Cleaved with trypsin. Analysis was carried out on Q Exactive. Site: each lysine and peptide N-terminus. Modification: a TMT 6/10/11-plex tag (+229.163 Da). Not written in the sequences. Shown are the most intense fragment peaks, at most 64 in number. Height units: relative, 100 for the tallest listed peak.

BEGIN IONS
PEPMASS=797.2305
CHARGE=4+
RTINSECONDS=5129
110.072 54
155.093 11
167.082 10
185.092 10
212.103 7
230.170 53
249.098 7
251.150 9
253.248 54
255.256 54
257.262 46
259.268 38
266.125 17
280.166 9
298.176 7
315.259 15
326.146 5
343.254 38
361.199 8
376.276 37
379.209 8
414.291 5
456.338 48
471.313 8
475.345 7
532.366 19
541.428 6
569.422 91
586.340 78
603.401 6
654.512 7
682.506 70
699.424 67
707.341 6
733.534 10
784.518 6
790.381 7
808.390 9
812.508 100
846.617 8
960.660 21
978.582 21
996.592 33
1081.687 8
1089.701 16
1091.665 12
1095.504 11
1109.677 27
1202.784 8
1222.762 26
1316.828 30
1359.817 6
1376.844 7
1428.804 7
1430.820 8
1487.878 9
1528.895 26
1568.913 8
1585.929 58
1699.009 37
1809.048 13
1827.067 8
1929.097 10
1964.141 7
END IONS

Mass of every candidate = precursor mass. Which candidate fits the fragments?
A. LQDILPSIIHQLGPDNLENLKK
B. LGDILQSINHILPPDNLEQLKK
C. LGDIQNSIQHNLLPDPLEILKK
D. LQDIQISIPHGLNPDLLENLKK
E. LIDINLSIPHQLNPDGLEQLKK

A

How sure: very high
Labelled peaks:
812.508: b5
586.340: b3
699.424: b4
1585.929: y10
110.072: imm(H)
230.170: intact tag
343.254: b1
1699.009: y11
376.276: y1
996.592: b7
1316.828: y7
1109.677: b8
1222.762: b9
1528.895: y9
960.660: y4
978.582: b7-H2O
266.125: internal HQ
1089.701: y5
315.259: a1
1809.048: y12-H2O
1091.665: b8-H2O
185.092: internal PS
733.534: y2
167.082: internal PS-H2O
1487.878: b11
251.150: internal IH
280.166: internal LPS-H2O
471.313: b2
379.209: internal IHQ
1202.784: y6
1081.687: a8
1568.913: y10-NH3
846.617: y3
1827.067: y12
1964.141: y13
298.176: internal LPS
1359.817: b10
784.518: a5